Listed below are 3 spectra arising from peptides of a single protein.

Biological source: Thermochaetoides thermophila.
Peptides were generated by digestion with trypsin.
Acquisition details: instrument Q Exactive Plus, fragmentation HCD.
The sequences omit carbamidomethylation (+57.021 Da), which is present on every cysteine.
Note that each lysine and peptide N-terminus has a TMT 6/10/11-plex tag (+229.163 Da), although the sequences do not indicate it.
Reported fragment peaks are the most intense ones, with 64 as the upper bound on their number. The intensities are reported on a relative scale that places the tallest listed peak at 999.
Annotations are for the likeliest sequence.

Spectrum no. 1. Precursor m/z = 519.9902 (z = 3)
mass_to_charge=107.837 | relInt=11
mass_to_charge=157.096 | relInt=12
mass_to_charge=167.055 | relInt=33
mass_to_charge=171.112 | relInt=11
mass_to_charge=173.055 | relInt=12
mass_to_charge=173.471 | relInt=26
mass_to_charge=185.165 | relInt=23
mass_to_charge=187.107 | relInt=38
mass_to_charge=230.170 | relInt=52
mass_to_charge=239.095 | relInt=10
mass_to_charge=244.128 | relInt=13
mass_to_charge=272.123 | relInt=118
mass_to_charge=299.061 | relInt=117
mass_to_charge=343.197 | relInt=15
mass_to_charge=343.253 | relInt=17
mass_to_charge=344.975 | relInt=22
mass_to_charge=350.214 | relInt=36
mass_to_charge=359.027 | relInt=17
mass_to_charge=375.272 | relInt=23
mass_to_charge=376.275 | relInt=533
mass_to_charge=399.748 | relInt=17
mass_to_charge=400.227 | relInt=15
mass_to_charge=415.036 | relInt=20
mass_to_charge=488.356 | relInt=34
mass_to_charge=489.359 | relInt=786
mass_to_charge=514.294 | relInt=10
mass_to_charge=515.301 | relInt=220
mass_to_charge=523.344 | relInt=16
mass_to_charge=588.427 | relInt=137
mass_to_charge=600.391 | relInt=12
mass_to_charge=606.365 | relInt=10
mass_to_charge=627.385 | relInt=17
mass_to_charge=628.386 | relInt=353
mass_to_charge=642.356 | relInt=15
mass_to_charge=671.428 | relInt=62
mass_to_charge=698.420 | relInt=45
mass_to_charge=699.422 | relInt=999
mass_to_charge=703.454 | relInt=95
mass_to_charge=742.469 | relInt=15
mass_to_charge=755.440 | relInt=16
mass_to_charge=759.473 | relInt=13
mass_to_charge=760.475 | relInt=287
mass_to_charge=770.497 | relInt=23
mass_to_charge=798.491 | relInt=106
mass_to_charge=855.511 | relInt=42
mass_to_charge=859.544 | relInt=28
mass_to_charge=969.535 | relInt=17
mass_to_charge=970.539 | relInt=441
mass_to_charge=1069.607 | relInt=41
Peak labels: 376.28 y1, 489.36 y2, 588.43 y3, 703.45 y4, 760.48 y5, 859.54 y6, 343.25 b1, 515.30 b3, 628.39 b4, 699.42 b5, 798.49 b6, 855.51 b7, 970.54 b8, 1069.61 b9, 742.47 y5-H2O, 600.39 a4, 671.43 a5, 770.50 a6, 157.10 int(VG), 171.11 int(AV), 173.06 int(GD), 272.12 int(VGD), 230.17 tag ion
Candidate: LGDLAVGDVIK, 99%

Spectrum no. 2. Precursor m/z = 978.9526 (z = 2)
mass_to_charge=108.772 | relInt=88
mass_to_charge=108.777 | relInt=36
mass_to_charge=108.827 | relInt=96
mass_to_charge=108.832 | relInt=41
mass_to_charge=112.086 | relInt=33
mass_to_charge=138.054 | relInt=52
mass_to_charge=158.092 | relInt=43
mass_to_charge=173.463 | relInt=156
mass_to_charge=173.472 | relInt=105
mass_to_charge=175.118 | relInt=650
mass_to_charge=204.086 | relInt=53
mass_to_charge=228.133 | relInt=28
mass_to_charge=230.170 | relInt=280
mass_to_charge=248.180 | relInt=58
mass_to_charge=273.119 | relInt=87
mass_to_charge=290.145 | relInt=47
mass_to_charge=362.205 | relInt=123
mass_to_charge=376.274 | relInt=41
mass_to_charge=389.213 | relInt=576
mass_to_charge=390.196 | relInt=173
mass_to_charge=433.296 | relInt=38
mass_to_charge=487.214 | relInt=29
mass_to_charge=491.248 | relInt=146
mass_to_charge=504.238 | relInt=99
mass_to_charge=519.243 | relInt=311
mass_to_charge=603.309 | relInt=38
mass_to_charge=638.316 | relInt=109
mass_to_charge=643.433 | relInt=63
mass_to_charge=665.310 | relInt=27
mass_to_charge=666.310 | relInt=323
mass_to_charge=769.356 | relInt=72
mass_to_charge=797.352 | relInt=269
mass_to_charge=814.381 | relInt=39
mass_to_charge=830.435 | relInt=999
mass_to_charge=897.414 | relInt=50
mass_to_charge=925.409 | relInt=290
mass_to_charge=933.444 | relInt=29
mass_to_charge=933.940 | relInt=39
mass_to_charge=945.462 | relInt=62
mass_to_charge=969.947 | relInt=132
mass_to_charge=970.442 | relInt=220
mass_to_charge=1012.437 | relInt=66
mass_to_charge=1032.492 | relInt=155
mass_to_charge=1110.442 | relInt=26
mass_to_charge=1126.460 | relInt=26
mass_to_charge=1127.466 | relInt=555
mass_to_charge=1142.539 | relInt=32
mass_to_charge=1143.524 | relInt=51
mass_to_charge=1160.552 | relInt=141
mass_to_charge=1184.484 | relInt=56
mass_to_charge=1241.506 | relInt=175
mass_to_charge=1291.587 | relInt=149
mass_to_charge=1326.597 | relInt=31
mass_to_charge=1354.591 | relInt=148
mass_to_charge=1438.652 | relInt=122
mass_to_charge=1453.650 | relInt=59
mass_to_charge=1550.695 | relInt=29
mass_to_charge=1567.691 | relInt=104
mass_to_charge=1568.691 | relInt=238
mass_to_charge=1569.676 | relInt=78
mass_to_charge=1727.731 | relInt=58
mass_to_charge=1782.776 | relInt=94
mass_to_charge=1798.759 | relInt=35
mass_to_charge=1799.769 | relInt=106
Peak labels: 175.12 y1, 290.15 y2, 389.21 y3, 504.24 y4, 603.31 y5, 830.44 y8, 945.46 y9, 1032.49 y10, 1160.55 y11, 1291.59 y12, 1438.65 y13, 1567.69 y14, 390.20 b1, 519.24 b2, 666.31 b3, 797.35 b4, 925.41 b5, 1012.44 b6, 1127.47 b7, 1184.48 b8, 1241.51 b9, 1354.59 b10, 1453.65 b11, 1568.69 b12, 1782.78 b14, 158.09 y1-NH3, 273.12 y2-NH3, 487.21 y4-NH3, 1142.54 y11-H2O, 1143.52 y11-NH3, 1110.44 b7-NH3, 1550.70 b12-H2O, 362.21 a1, 491.25 a2, 638.32 a3, 769.36 a4, 897.41 a5, 1326.60 a10, 969.95 prec-H2O(2+), 970.44 prec-NH3(2+), 228.13 int(GGL), 112.09 immonium R-NH3, 230.17 tag ion
Candidate: CEFMQSDGGLVDVDR, 99%

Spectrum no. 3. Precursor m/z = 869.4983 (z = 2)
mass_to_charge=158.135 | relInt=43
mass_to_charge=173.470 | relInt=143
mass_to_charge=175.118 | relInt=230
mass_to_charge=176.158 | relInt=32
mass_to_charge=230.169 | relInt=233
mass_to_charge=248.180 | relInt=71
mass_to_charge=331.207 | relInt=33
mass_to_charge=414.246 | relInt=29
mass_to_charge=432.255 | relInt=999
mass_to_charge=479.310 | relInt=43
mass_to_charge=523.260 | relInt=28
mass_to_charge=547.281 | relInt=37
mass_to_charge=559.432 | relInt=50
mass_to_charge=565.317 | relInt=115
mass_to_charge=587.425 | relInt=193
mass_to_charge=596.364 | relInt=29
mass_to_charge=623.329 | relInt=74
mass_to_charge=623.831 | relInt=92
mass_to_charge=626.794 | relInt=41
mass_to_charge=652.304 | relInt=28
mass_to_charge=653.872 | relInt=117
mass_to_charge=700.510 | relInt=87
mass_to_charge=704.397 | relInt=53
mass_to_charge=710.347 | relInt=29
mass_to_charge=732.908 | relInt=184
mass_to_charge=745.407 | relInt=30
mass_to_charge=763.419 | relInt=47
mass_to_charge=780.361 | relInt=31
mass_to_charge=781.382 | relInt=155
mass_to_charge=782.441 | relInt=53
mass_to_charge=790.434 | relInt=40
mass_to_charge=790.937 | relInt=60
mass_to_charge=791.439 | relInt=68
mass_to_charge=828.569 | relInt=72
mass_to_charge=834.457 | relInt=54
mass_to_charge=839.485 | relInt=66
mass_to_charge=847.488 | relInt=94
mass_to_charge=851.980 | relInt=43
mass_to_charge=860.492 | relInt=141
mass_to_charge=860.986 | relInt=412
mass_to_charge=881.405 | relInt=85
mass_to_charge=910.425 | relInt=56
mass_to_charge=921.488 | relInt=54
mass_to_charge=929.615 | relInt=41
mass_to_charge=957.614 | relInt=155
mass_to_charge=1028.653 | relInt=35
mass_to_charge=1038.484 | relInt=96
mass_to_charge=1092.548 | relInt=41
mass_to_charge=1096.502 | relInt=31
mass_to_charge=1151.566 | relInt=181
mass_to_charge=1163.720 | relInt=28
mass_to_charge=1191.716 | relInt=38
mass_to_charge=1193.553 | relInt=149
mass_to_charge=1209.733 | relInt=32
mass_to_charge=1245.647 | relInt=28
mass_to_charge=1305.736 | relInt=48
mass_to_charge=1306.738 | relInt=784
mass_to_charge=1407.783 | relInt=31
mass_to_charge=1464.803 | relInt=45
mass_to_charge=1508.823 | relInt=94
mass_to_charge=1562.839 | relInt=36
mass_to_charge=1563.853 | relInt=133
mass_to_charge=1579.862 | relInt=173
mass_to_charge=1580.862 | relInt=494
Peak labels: 175.12 y1, 331.21 y3, 432.26 y4, 547.28 y5, 710.35 y6, 781.38 y7, 910.43 y8, 1038.48 y9, 1151.57 y10, 587.43 b1, 700.51 b2, 828.57 b3, 957.61 b4, 1028.65 b5, 1191.72 b6, 596.36 b6(2+), 1306.74 b7, 653.87 b7(2+), 1407.78 b8, 704.40 b8(2+), 1464.80 b9, 732.91 b9(2+), 782.44 b10(2+), 414.25 y4-H2O, 559.43 a1, 929.62 a4, 1163.72 a6, 860.49 prec-H2O(2+), 860.99 prec-NH3(2+), 230.17 tag ion
Candidate: KLQEAYDTGVR, 99%

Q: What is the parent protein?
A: Putative oxysterol binding protein (CTHT_0051110, G0SDA8, Chaetomium thermophilum).